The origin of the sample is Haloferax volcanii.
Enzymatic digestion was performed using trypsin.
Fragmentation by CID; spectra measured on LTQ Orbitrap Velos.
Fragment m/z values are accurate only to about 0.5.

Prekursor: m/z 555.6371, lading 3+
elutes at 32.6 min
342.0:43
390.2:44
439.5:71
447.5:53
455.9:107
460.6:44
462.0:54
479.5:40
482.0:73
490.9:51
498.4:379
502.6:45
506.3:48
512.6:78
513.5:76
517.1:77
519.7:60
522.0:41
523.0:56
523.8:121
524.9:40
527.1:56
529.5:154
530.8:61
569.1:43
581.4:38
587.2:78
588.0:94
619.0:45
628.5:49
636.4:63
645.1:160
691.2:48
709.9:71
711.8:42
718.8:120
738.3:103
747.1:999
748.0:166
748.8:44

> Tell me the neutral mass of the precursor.
M = (m/z − 1.00728) × 3 = 1663.889 Da.

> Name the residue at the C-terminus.
Lysine, i.e. K.

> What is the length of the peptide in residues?
The peptide is 14 residues long.

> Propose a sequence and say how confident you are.
TAGFDIHEVRHRVK (99%)

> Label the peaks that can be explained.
{"y12+++": 498.4, "y8++": 530.8, "y10++": 645.1, "y11++": 718.8, "y12++": 747.1}

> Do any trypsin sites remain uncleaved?
Missed after R10 and R12; count 2.

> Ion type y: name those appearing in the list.
y8, y10, y11 and y12.

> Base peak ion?
The identity of the m/z 747.1 peak is y12++: the last 12 residues (GFDIHEVRHRVK), charge 2+.